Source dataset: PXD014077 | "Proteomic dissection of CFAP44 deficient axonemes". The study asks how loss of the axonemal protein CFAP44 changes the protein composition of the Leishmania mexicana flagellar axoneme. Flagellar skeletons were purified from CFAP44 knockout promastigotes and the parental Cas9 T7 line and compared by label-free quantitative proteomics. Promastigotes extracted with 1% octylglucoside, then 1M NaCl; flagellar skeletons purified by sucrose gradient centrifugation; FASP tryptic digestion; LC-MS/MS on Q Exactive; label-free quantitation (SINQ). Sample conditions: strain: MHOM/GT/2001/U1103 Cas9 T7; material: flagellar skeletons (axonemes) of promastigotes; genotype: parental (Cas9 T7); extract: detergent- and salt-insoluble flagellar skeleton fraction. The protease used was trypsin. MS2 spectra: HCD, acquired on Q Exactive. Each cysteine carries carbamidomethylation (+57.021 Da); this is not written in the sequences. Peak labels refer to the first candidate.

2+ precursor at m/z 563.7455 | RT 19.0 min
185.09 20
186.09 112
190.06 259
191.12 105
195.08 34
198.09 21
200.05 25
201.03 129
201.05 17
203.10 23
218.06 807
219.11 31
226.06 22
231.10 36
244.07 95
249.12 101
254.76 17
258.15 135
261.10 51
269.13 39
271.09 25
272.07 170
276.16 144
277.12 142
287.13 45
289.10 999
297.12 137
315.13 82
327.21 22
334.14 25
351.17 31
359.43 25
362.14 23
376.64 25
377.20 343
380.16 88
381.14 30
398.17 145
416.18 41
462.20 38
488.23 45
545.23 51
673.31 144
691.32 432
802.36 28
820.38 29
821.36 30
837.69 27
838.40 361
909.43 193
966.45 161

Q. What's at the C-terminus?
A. It is lysine (K).

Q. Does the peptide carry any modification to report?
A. No modification to report.

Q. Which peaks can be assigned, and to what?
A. 289.10 = b3, 218.06 = b2, 691.32 = y6, 838.40 = y7, 377.20 = y3, 190.06 = a2, 909.43 = y8, 966.45 = y9, 673.31 = y6-H2O, 276.16 = y2, 277.12 = int FE, 297.12 = int EGQ-H2O, 258.15 = y2-H2O, 186.09 = int GQ, 191.12 = int AF-CO, 249.12 = int FE-CO, 315.13 = int EGQ, 261.10 = a3, 287.13 = int GQT, 488.23 = y4-NH3, 416.18 = int EGQT, 269.13 = int GQT-H2O, 462.20 = int FEGQ, 231.10 = int TE, 219.11 = int AF, 821.36 = y7-NH3, 820.38 = y7-H2O, 271.09 = b3-H2O, 200.05 = b2-H2O, 334.14 = int FEG, 203.10 = int TE-CO

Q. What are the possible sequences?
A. CGAFEGQTEK
Assignment confidence: 0.99

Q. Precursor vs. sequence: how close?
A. The calculated m/z equals 563.7453; accordingly, the error equals +0.3 ppm.